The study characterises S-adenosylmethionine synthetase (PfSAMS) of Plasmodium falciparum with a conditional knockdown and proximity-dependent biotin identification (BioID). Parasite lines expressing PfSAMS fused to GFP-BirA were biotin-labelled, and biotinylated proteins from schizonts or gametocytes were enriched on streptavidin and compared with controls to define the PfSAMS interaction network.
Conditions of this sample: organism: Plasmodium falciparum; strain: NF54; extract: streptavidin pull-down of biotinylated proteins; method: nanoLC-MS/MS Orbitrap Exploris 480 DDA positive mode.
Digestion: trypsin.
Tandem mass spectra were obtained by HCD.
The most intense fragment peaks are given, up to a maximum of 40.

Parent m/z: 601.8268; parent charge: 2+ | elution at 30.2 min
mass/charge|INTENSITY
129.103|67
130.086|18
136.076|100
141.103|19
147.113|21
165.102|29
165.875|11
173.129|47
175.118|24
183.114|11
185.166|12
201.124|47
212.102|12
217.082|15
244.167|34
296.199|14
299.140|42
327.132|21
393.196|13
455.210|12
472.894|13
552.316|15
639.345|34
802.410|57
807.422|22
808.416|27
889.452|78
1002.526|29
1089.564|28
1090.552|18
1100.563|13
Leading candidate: LSLSYSIYTR - 99%
Monoisotopic mass: 1201.6343 Da; Precursor mass error: +4.0 ppm; Explained intensity: 55%; Bonds covered: 7 of 9; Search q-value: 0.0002; Stretches of unproven order: I7-T9
Interpreted peaks:
136.076 imm Y
173.129 a2
175.118 y1
183.114 b2-H2O
201.124 b2
296.199 b3-H2O
393.196 y6-NH3^2+
552.316 y4
639.345 y5
802.410 y6
889.452 y7
1002.526 y8
1089.564 y9